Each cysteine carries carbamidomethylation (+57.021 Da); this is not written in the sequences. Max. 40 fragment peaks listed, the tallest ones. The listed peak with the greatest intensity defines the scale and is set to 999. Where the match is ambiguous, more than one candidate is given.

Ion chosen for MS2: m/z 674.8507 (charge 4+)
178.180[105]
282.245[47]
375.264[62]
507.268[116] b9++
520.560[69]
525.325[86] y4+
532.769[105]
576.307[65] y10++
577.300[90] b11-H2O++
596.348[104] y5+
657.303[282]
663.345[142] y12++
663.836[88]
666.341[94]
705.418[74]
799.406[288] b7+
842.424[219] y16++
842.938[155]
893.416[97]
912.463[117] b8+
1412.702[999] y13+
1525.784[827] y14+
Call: LEREPSSLTSALSSSDAQQIAHQLK
Probability: 90%
Modifications: none
Chemical formula: C113H190N34O42
Cleavages seen: 9 of 24
Species: Drosophila melanogaster
Measured neutral mass: 2695.374 Da

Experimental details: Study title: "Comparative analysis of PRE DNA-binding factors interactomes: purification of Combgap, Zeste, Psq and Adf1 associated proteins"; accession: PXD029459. The sample derives from Drosophila melanogaster. Affinity purification coupled to mass spectrometry was used to identify proteins associated with four Polycomb Response Element DNA-binding factors (Combgap, Psq, Zeste and Adf1) in Drosophila. Nuclear extracts from S2 cells were immunoprecipitated with polyclonal antibodies against each factor or with non-immune rabbit IgG as a control, each in triplicate. Recorded for this sample: strain: S2 cells; material: nuclear extract; extract: immunoprecipitation eluate. Digestion protease: trypsin. Tandem mass spectra were obtained on Orbitrap Fusion Lumos.